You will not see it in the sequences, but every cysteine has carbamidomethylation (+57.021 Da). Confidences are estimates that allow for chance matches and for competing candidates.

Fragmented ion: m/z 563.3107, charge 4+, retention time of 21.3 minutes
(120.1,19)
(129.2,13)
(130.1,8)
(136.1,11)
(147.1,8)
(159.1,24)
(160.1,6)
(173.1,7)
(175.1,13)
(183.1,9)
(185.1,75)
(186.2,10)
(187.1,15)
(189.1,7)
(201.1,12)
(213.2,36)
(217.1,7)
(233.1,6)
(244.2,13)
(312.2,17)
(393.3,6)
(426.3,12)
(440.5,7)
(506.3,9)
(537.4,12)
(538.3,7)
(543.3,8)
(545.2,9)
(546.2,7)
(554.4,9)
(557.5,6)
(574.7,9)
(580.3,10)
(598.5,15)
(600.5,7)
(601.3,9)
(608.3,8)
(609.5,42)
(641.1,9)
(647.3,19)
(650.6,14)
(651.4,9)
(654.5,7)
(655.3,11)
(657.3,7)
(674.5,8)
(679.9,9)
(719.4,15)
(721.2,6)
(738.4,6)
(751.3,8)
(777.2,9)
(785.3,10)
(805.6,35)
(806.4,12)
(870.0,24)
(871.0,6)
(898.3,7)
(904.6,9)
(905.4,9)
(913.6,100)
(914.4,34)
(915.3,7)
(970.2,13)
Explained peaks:
175.1 y1 +R
598.5 y10^2
655.3 y11^2 +L
719.4 y12^2 +E
777.2 y13^2 +D
805.6 y14^2 +G
870.0 y15^2 +E
913.6 y16^2 +S
609.5 y16^3
970.2 y17^2 +I
647.3 y17^3
213.2 b2 +VI
312.2 b3 +V
185.1 a2
426.3 y3-H2O or y7^2
Proposed peptides:
1. VIVISEGDELTKDAQHALRR, probability 99%
Modified residues: none
Formula: C96H164N30O32
Precursor mass error: +0.4 ppm
Matched intensity: 48%
Backbone bonds with an ion: 10 of 19
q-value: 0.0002
Protein: Replication factor C subunit 3 (RfC38, Q7KLW6)

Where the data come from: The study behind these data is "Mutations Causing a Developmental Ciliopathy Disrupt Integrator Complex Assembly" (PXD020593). The study covers Drosophila melanogaster and Homo sapiens. Nuclear extracts, anti-FLAG agarose immunoprecipitation, S-Trap digestion with trypsin; nanoLC-MS/MS on C18 PepMap column, Orbitrap Fusion, positive mode top-speed DDA with ion-trap CID MS/MS, label free. Enzyme: trypsin. Mass spectrometer: Orbitrap Fusion. Fragments were measured at unit resolution, so match them within 0.5 m/z.